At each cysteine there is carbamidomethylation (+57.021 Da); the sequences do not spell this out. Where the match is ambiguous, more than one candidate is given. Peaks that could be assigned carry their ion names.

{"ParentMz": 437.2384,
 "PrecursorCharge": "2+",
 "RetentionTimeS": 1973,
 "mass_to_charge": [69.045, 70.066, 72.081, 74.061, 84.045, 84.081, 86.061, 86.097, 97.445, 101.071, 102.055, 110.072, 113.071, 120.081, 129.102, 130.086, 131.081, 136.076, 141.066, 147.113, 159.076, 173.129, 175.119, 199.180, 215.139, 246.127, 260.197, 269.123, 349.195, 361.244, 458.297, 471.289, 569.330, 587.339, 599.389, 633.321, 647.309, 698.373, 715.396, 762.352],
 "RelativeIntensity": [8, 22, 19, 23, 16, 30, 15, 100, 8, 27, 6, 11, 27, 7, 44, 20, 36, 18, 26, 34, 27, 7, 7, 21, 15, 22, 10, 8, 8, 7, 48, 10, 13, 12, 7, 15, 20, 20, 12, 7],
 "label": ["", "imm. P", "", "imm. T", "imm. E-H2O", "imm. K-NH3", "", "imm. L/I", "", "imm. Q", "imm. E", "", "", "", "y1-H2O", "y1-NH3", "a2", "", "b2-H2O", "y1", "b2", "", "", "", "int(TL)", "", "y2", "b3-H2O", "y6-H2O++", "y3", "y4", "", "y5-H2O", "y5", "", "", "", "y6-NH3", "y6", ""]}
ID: GTQEPTLK
Chance of being right: 99%
Modifications: none
Formula: C37H64N10O14
Monoisotopic mass: 872.4603 Da
Precursor mass error: +2.2 ppm
Share of listed intensity explained: 71%
Measured neutral mass: 872.462 Da

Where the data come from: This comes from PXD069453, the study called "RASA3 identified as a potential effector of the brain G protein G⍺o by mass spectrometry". Sample origin: Mus musculus. Experimental condition: material: whole brain lysate immunoprecipitate; treatment: control IgG IP; extract: gel plug in-gel tryptic digest. Digest: trypsin. Run on Q Exactive Plus, fragmented with HCD.